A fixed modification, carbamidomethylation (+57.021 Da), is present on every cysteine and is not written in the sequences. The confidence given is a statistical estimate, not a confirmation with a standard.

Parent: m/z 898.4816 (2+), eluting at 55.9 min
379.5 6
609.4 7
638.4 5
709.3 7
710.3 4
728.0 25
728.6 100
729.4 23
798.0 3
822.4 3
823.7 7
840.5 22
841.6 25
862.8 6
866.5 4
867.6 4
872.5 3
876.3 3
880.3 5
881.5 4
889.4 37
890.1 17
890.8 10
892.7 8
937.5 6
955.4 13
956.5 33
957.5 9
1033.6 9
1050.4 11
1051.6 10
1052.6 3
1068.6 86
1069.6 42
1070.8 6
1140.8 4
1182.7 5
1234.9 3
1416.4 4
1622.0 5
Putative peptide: GSNIELLLDIPNDNLR, probability 0.90
Mods: none
Theoretical neutral mass: 1794.9476 Da
Precursor mass error: +0.6 ppm
Bond coverage: 6 of 15
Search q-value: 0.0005
Peak assignments:
379.5 6 ?
609.4 7 ?
638.4 5 ?
709.3 7 b7-H2O
710.3 4 b7-H2O 13C
728.0 25 ?
728.6 100 y6
729.4 23 y6 13C
798.0 3 ?
822.4 3 b8-H2O
823.7 7 ?
840.5 22 b8
841.6 25 y7
862.8 6 ?
866.5 4 ?
867.6 4 ?
872.5 3 ?
876.3 3 ?
880.3 5 ?
881.5 4 ?
889.4 37 p-H2O^2
890.1 17 ?
890.8 10 ?
892.7 8 ?
937.5 6 b9-H2O
955.4 13 b9
956.5 33 y8
957.5 9 y8 13C
1033.6 9 ?
1050.4 11 b10-H2O
1051.6 10 ?
1052.6 3 ?
1068.6 86 b10
1069.6 42 y9
1070.8 6 ?
1140.8 4 ?
1182.7 5 y10
1234.9 3 ?
1416.4 4 ?
1622.0 5 b15

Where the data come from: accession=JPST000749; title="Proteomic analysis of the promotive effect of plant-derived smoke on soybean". Conditions of this sample: organism: Glycine max (soybean). The digestion used trypsin. Which instrument? LTQ Orbitrap. Fragment masses are of low resolution, good to about 0.5 m/z.